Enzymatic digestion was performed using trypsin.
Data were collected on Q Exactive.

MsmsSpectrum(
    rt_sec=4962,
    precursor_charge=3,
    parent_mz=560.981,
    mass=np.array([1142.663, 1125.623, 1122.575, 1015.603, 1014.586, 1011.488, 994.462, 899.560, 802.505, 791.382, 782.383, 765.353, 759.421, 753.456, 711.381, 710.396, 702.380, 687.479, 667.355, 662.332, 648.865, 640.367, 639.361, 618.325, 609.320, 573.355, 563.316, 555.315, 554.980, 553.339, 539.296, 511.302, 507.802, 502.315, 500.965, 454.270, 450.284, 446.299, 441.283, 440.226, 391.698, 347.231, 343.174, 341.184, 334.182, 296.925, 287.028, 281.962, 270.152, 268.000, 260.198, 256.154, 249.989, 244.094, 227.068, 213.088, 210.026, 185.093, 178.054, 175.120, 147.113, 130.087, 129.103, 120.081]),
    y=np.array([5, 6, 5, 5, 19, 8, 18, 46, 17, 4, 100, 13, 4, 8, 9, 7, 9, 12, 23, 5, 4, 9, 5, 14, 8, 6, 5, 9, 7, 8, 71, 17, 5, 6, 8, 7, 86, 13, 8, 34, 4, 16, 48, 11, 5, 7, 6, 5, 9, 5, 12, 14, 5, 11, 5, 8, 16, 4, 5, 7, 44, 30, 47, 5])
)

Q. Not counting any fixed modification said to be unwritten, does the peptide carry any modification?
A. Nope.

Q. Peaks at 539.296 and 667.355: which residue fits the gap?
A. Gap of 128.059 observed, consistent with residue mass 128.059 for glutamine (Q).

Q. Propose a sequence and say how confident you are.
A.
#1 RGEPVQDPDKIVSLK (prob. 0.99)

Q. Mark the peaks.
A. 129.10 (y1-H2O) | 130.09 (y1-NH3) | 147.11 (y1) | 185.09 (internal DP-CO) | 213.09 (internal DP) | 244.09 (internal QD) | 260.20 (y2) | 270.15 (b5++) | 334.18 (b6++) | 341.18 (internal PDK) | 343.17 (b3) | 347.23 (y3) | 391.70 (b7++) | 440.23 (b4) | 441.28 (y8-H2O++) | 446.30 (y4) | 450.28 (y8++) | 454.27 (internal PDKI) | 507.80 (y9++) | 511.30 (a5) | 539.30 (b5) | 553.34 (internal PDKIV) | 554.98 (p-H2O+++) | 555.32 (p-H2O+++ M+1) | 563.32 (y10-NH3++) | 609.32 (b11-H2O++) | 618.33 (b11++) | 639.36 (a6) | 640.37 (internal PDKIVS) | 667.36 (b6) | 687.48 (y6) | 711.38 (b13++) | 765.35 (b7-NH3) | 782.38 (b7) | 802.51 (y7) | 899.56 (y8) | 994.46 (b9) | 1014.59 (y9) | 1125.62 (y10-NH3)